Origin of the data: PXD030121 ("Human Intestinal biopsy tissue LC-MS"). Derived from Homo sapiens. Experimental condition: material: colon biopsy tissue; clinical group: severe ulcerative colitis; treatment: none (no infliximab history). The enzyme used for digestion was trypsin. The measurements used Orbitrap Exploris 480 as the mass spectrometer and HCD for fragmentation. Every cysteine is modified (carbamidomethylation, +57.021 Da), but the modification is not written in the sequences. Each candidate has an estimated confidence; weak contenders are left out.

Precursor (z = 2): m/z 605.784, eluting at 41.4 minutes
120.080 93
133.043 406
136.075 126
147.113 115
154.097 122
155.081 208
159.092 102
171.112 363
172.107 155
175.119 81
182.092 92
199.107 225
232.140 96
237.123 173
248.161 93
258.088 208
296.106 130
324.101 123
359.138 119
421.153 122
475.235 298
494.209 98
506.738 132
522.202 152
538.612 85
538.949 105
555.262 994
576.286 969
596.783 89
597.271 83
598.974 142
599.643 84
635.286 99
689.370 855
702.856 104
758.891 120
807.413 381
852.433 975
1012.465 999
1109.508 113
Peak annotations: 133.043 Imm-C(cam), 136.075 Imm-Y, 159.092 Imm-W, 171.112 a2, 175.119 y1, 199.107 b2, 232.140 y2, 258.088 int PC, 296.106 int CY-CO, 324.101 int CY, 359.138 b3, 421.153 int PCY, 475.235 y4, 494.209 a4, 506.738 y8++, 522.202 b4, 555.262 y9++, 576.286 y5, 596.783 p-H2O++, 597.271 p-NH3++, 635.286 b5, 689.370 y6, 852.433 y7, 1012.465 y8, 1109.508 y9
Likeliest peptide: TPCYITGWGR (prob. 99%)
Elemental formula: C54H79N15O15S; Calculated monoisotopic mass: 1209.5601 Da; Bond coverage: 8 of 9; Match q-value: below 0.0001; Residues whose order the peaks leave open: G7-W8